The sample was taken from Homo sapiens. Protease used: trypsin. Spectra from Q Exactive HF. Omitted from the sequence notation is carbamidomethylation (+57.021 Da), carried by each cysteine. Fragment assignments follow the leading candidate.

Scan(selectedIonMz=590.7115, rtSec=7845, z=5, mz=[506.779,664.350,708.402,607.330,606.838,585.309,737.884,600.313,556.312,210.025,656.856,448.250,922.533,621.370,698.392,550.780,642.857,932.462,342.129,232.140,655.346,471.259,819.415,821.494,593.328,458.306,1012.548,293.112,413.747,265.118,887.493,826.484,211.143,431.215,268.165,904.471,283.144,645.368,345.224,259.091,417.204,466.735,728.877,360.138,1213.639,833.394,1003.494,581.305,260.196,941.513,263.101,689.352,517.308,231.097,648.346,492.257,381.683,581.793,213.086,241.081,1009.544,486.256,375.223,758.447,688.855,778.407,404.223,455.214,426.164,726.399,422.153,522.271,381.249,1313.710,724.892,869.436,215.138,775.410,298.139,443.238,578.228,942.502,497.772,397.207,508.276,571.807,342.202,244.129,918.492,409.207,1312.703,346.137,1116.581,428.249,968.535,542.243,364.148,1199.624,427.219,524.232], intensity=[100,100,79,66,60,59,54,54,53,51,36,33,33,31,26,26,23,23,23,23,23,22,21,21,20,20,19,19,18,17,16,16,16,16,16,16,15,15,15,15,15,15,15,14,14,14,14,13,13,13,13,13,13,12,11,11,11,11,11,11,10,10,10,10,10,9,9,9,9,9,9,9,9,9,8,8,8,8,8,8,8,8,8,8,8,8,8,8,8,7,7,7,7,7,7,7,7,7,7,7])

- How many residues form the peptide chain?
  Peptide length = 27 residues.

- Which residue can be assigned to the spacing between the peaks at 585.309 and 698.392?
  Measured gap 113.083 versus residue mass 113.084: a match to leucine or isoleucine (L/I).

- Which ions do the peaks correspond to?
  448.250: y4 | 585.309: y5 | 698.392: y6 | 826.484: y7 | 413.747: y7(2+) | 941.513: y8 | 471.259: y8(2+) | 1012.548: y9 | 506.779: y9(2+) | 556.312: y10(2+) | 606.838: y11(2+) | 664.350: y12(2+) | 443.238: y12(3+) | 737.884: y13(2+) | 492.257: y13(3+) | 819.415: y14(2+) | 904.471: y16(2+) | 1009.544: y18(2+) | 381.249: b4 | 431.215: b8(2+) | 932.462: b9 | 466.735: b9(2+) | 571.807: b11(2+) | 1199.624: b12 | 600.313: b12(2+) | 1312.703: b13 | 656.856: b13(2+) | 869.436: b16(2+) | 497.772: y9-H2O(2+) | 655.346: y12-H2O(2+) | 728.877: y13-H2O(2+) | 211.143: int. PL | 244.129: int. DK | 263.101: int. FD | 268.165: int. PIG | 346.137: int. FDT-H2O | 364.148: int. FDT | 397.207: int. PLAD | 426.164: int. YFD | 428.249: int. ADKI | 1313.710: b13 isotope

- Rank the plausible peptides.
  * VPLADMPHAPIGLYFDTVADKIHSVSR (99%)